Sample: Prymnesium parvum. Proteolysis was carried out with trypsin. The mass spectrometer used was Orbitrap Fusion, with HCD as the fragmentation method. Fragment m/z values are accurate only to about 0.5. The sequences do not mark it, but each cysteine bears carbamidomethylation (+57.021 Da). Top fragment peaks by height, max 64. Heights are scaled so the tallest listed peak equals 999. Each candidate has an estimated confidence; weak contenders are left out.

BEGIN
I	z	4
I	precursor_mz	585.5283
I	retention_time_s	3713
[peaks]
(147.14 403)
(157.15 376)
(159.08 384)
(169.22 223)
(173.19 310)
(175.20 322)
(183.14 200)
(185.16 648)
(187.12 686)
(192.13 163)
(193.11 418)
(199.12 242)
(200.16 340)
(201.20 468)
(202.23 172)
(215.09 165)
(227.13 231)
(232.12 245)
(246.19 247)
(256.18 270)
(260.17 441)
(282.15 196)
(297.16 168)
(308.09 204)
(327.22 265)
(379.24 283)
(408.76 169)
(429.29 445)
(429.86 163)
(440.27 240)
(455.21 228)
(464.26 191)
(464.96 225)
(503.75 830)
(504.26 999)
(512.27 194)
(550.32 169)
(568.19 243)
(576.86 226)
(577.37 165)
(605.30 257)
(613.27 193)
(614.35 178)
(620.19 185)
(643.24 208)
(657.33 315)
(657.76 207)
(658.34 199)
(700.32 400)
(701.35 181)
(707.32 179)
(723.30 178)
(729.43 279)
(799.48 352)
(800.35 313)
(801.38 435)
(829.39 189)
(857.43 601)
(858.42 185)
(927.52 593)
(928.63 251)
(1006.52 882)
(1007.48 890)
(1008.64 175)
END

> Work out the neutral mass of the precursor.
In daltons, 2338.084, from (m/z − 1.00728) × 4.

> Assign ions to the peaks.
{"y_1+": 147.14, "a_2+": 159.08, "b_2-H2O+": 169.22, "b_2+": 187.12, "y_2+": 260.17, "y_8++ or b_9-H2O++": 455.21, "b_9++": 464.26, "y_9++": 503.75, "b_6+": 643.24, "y_12++": 657.33, "b_7+": 700.32, "b_7+ iso1": 701.35, "y_6+": 723.30, "b_8+": 799.48, "b_9+": 927.52, "b_9+ iso1": 928.63, "y_9+": 1006.52}

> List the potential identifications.
VSGDHFGVQVSGYPEGHPDNIK (near certain, 99%)